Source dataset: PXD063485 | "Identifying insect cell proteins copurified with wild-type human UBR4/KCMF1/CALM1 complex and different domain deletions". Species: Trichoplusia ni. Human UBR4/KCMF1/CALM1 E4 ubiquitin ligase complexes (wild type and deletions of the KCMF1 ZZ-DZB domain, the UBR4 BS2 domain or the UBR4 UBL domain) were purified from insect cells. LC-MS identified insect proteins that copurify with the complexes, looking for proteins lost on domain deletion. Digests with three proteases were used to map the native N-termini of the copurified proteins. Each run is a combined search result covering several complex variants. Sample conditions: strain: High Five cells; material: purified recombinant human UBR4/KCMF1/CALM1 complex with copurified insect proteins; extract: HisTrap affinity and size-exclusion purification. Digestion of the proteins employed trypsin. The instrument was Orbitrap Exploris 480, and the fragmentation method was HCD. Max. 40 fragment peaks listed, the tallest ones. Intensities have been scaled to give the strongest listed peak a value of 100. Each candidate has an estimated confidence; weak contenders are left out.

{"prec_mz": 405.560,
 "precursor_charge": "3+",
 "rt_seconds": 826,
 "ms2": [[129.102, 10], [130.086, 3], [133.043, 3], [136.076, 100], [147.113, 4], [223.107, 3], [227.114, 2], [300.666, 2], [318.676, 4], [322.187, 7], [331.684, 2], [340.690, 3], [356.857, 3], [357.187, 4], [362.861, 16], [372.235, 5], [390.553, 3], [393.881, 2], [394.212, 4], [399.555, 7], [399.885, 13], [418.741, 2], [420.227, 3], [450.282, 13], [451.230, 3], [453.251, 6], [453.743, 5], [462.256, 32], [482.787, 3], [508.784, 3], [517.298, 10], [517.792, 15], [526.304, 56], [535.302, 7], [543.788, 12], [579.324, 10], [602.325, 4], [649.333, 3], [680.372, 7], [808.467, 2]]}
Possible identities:
1. YSRKTEFRK - very high
Calculated monoisotopic mass: 1213.6568 Da | Explained intensity: 67% | Cleavages seen: 7 of 8 | Protein: Eukaryotic translation initiation factor 3 subunit A (LOC113502878, A0A7E5WI27) | Protein positions: 190-198 | Organism: Trichoplusia ni | Residues the ladder does not order: F7-R8
Labelled peaks:
129.10: y1-H2O
130.09: y1-NH3
136.08: imm Y
147.11: y1
223.11: a2
318.68: b5++
331.68: y5-H2O++
340.69: y5++
372.24: internal SRK
399.56: prec-H2O+++
399.89: prec-NH3+++
450.28: y3
482.79: y7++
517.79: y8-NH3++
526.30: y8++
535.30: b4
579.32: y4
680.37: y5
808.47: y6